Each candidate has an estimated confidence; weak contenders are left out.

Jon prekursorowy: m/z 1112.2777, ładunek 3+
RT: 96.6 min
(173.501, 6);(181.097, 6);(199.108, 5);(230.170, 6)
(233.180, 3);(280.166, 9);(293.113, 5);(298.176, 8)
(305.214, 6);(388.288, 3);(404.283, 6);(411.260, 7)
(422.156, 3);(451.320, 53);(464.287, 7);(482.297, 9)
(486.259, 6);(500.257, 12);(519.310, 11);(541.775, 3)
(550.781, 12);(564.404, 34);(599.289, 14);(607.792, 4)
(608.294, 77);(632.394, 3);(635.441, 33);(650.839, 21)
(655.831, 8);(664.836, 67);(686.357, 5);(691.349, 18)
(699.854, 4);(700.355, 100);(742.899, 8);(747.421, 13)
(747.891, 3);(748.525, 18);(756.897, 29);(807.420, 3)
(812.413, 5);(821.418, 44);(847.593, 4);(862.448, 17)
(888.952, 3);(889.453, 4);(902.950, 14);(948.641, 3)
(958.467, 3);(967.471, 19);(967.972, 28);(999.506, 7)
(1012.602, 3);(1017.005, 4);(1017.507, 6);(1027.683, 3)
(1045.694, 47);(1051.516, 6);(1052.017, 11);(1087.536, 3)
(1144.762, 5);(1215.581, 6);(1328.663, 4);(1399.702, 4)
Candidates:
#1 [TMTpro]-VDIDDHTDLAIEYEVSAVPTVLAIK[TMTpro] | 0.99
Modifications: a TMTpro tag on the N-terminus and a TMTpro tag on K25
Molecular formula: C138[13C]14H246N30[15N]4O48
Calculated mass: 3333.8205 Da
Mass error: -2.8 ppm
Explained intensity: 90%
Protein: Thioredoxin, mitochondrial (Txn2, P97615)
Peaks accounted for: 700.36 [b(10) 2+], 608.29 [b(8) 2+], 664.84 [b(9) 2+], 451.32 [y(1)], 1045.69 [y(7)], 821.42 [b(12) 2+], 564.40 [y(2)], 635.44 [y(3)], 756.90 [b(11) 2+], 967.97 [b(14) 2+ 13C], 967.47 [b(14) 2+], 748.53 [y(4)], 691.35 [b(10)-H2O 2+], 862.45 [b(5)], 902.95 [b(13) 2+], 599.29 [b(8)-H2O 2+], 747.42 [b(4)], 500.26 [b(6) 2+], 550.78 [b(7) 2+], 519.31 [b(2)], 1052.02 [b(16)-H2O 2+ 13C], 280.17 [internal VPT-H2O], 482.30 [internal PTVLA], 298.18 [internal VPT], 655.83 [b(9)-H2O 2+], 999.51 [b(6)], 411.26 [internal PTVL], 1051.52 [b(16)-H2O 2+], 181.10 [internal PT-H2O], 1215.58 [b(8)], 1017.51 [b(15) 2+ 13C], 404.28 [b(1)], 305.21 [cleaved tag], 812.41 [b(12)-H2O 2+], 199.11 [internal PT], 293.11 [internal EY], 1144.76 [y(8)], 847.59 [y(5)], 1328.66 [b(9)], 1017.01 [b(15) 2+], 1399.70 [b(10)], 958.47 [b(14)-H2O 2+], 747.89 [b(11)-H2O 2+], 422.16 [internal EYE], 948.64 [y(6)], 541.78 [b(7)-H2O 2+], 632.39 [b(3)], 1027.68 [y(7)-H2O]

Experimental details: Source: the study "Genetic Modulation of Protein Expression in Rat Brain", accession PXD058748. The sample was obtained from Rattus norvegicus. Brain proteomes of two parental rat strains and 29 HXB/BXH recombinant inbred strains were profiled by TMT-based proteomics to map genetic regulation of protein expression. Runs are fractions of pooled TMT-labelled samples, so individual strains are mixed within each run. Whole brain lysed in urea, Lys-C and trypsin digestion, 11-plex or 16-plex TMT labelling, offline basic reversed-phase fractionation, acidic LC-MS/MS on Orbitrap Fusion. Sample conditions: material: whole brain. The peptides come from proteins digested with trypsin. Note that the data were acquired on Orbitrap Fusion with HCD fragmentation.